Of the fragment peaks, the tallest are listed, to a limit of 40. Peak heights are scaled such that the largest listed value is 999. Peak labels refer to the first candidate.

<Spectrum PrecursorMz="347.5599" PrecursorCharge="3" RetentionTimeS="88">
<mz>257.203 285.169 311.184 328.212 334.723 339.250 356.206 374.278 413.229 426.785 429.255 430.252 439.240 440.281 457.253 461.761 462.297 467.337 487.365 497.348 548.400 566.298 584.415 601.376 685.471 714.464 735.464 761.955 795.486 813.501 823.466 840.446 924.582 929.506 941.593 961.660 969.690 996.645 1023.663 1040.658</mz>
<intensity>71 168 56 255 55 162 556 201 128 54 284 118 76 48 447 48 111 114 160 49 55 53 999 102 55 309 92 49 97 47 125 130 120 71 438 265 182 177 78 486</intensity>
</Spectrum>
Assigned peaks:
y3+ +KKV	374.278
y4+ +L	487.365
y5+ +P	584.415
y6+ +T	685.471
b2+ +RQ	285.169
b3+ +A	356.206
b4+ +T	457.253
b7+ +PLK	795.486
b8++ +K	462.297
y6-NH3++	334.723
b4-H2O+	439.240
a3+	328.212
a4+	429.255
prec+	1040.658
int. KK	257.203
int. PLKK	467.337
a4+ 13C	430.252
Sequence: RQATPLKKV (0.99)
Modifications: none; Cleavages seen: 7 of 8; Source protein: DDB1- and CUL4-associated factor 13 (DCAF13, Q9NV06); Residues: 227-235; Precursor neutral mass: 1039.658 Da

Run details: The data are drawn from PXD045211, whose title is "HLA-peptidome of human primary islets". The analysed material came from Homo sapiens. The sample: material: pancreatic islets; clinical group: non-diabetic donor; treatment: none (untreated); extract: HLA class I-bound peptides (W6/32 immunoprecipitation). Protease digestion: not performed. For these measurements the instrument was timsTOF SCP.